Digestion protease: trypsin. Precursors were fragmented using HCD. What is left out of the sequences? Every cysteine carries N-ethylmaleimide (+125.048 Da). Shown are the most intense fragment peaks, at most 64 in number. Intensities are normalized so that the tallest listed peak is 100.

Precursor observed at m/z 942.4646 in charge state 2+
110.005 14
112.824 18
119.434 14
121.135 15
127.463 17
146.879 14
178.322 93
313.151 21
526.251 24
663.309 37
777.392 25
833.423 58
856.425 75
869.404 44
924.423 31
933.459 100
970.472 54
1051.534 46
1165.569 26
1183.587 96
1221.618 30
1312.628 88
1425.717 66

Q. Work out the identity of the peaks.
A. 526.25 [y4], 663.31 [y5 +H], 833.42 [y7 +GL], 970.47 [y8 +H], 1183.59 [y11 +GGV], 1312.63 [y12 +E], 1425.72 [y13 +L], 777.39 [y14++ +Q], 856.43 [y16++ +SA], 1051.53 [b11], 1221.62 [b13 +GL], 869.40 [b17++], 1165.57 [y11-H2O], 313.15 [b4-H2O], 933.46 [parent-H2O++]

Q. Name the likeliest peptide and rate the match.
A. TASAQLEGGVHGLHSYEK - very high

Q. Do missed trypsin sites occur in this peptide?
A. It has none.